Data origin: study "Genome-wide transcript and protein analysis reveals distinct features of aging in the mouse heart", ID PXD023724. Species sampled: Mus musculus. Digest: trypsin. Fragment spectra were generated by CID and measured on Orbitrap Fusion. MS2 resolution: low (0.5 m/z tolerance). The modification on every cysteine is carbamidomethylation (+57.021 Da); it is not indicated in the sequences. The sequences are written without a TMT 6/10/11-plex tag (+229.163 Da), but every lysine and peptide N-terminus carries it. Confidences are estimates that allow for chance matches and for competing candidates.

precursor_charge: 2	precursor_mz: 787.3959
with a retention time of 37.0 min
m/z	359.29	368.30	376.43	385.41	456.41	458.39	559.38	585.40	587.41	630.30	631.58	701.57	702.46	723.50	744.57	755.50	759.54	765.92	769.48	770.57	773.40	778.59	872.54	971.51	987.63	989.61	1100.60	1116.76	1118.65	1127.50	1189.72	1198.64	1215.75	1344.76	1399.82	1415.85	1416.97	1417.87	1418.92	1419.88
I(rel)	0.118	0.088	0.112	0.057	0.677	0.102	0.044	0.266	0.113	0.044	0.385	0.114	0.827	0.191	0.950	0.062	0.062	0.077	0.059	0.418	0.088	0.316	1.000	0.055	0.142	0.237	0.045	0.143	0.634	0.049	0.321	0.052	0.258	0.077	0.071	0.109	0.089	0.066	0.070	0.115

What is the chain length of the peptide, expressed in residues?
Its length is 12 residues.

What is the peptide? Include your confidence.
EVEDASEEAPLR (0.99)

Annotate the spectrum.
mz,ion
872.54,y8
702.46,b4
456.41,y4
1118.65,b8
1189.72,b9
778.59,precursor-H2O^2+
585.40,y5
1215.75,y11
989.61,b7
1116.76,y10
987.63,y9
359.29,b1
587.41,b3
458.39,b2
773.40,b5
368.30,y3-NH3
1399.82,b11
755.50,b5-H2O
385.41,y3
971.51,b7-H2O
1198.64,y11-NH3
1100.60,b8-H2O

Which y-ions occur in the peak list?
y3, y4, y5, y8, y9, y10 and y11.

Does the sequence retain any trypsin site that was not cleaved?
None were missed.

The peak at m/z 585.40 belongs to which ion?
The ion y5 accounts for m/z 585.40: the last 5 residues (EAPLR), charge 1+.